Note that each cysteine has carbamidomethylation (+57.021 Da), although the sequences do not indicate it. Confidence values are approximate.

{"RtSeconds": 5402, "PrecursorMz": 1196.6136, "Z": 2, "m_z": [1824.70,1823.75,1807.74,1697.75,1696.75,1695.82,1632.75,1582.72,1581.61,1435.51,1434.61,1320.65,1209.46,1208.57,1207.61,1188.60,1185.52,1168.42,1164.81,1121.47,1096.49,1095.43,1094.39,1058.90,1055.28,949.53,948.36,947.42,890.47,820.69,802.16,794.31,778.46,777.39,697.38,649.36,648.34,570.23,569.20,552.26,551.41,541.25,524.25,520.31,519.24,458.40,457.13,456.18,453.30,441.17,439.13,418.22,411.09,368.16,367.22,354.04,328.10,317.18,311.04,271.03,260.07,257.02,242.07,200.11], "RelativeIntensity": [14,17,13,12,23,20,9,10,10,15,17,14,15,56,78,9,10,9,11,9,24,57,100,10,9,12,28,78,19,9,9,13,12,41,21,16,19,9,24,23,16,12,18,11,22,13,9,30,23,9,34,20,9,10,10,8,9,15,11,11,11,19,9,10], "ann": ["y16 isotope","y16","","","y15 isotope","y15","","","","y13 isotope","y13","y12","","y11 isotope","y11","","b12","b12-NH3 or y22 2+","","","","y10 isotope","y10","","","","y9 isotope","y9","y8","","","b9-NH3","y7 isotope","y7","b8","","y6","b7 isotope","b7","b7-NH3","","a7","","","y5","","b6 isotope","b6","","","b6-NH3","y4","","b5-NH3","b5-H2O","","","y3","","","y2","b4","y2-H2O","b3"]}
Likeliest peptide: GAAGQAIQNM(ox)NIIFGLEETTGLK
Conf.: near certain, 99%
Not ruled out: none
PTMs: oxidation on M10 | Matched intensity: 74% | Taxon: Filifactor alocis | Residues the ladder does not order: G1-A3, Q5-A6, N9-M10, L22-K23

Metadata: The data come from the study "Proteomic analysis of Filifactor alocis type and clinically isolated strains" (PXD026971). Sample species: Filifactor alocis. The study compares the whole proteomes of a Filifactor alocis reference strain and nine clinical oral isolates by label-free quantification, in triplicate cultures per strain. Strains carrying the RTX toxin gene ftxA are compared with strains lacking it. Conditions of this sample: material: cells; medium: fastidious anaerobe agar; time: 3 days; extract: tryptic digest (PreOmics iST). The sample was digested using trypsin. Note that the data were acquired on Orbitrap Fusion with HCD fragmentation. Fragments were measured at unit resolution, so match them within 0.5 m/z.